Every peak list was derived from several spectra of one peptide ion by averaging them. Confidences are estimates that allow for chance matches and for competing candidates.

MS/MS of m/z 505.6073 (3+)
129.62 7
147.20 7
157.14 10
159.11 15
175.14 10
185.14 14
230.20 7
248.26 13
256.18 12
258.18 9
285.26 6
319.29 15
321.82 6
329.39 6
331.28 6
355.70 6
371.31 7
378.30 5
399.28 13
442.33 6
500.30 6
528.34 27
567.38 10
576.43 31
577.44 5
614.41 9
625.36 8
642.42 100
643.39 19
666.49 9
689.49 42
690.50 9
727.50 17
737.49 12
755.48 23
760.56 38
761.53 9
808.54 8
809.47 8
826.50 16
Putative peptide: RQNENIALAWATK [very high, 99%]
Modifications: none | Monoisotopic mass: 1513.8001 Da | Matched intensity: 75% | Backbone bonds with an ion: 10 of 12 | Order not shown by the fragments: R1-Q2, A9-W10
Peak identities: b5+ 642.42; y6+ 689.49; y7+ 760.56; y5+ 576.43; b4+ 528.34; b6+ 755.48; b5+ 13C 643.39; b7+ 826.50; y3+ 319.29; W immonium 159.11; b3+ 399.28; y2+ 248.26; b6-H2O+ 737.49; a5+ 614.41; y7+ 13C 761.53; y6+ 13C 690.50; b7-H2O+ 808.54; y1+ 147.20; a3+ 371.31; y2-H2O+ 230.20; b5++ 321.82; b2+ 285.26; b6++ 378.30; y5+ 13C 577.44

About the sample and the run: The sample was prepared from Zea mays. Fragmented by HCD. Fragment masses are of low resolution, good to about 0.5 m/z.